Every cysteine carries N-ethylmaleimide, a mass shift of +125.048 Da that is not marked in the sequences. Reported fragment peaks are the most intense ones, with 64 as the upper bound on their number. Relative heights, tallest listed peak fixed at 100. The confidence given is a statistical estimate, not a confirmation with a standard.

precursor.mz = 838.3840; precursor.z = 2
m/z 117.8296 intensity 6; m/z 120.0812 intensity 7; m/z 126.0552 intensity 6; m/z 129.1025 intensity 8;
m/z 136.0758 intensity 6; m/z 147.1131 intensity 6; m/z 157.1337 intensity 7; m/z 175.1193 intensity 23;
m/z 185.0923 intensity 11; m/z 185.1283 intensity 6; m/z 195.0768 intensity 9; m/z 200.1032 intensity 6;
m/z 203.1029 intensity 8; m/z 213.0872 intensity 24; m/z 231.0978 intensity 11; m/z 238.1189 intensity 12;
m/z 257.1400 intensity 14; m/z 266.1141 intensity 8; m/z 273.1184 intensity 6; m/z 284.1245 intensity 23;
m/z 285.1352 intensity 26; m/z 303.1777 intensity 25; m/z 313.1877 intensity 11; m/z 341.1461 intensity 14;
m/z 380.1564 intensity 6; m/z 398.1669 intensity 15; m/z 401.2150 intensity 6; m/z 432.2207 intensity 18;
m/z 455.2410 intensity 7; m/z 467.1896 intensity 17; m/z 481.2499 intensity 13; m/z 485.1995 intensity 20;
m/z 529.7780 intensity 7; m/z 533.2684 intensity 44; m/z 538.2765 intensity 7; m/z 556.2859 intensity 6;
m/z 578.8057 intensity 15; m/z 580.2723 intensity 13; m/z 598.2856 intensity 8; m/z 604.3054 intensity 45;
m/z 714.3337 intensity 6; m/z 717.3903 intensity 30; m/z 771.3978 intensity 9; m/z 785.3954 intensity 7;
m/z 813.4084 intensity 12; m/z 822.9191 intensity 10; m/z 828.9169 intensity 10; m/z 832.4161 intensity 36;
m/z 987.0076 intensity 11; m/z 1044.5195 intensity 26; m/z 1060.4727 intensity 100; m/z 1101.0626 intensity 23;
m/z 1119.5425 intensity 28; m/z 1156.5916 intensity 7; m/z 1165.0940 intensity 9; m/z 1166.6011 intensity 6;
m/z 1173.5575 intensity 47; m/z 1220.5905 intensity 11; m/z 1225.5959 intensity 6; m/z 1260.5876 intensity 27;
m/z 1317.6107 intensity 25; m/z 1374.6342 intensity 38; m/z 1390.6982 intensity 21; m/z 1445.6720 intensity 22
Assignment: ETAGGSLCDLATEQR, probability 99%
Modifications: only the fixed ones
Elemental formula: C67H110N20O28S
Monoisotopic mass: 1674.7519 Da
Bonds covered: 13 of 14
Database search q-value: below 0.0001
From protein: Alanine--tRNA ligase, mitochondrial (AlaRS-m, Q9VRJ1)
Neutral mass: 1674.753 Da
Fragment annotation: 157.1337: int(LA-CO); 175.1193: y1; 185.1283: int(LA); 203.1029: a2; 213.0872: b2-H2O; 231.0978: b2; 273.1184: int(AGGS); 284.1245: b3-H2O; 303.1777: y2; 341.1461: b4-H2O; 398.1669: b5-H2O; 432.2207: y3; 485.1995: b6-H2O; 533.2684: y4; 598.2856: b7-H2O; 604.3054: y5; 714.3337: y13-H2O++; 717.3903: y6; 832.4161: y7; 1060.4727: y8; 1173.5575: y9; 1260.5876: y10; 1317.6107: y11; 1374.6342: y12; 1445.6720: y13

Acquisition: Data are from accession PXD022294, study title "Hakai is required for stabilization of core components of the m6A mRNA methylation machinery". The origin of the sample is Drosophila melanogaster. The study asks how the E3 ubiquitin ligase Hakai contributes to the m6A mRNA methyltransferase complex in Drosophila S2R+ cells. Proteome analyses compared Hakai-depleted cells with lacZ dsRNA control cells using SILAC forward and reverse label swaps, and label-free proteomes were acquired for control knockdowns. Sample details: strain: S2R+; material: cells; genotype: control knockdown (lacZ dsRNA). The peptides come from proteins digested with trypsin. Instrument and fragmentation method: Q Exactive Plus, HCD.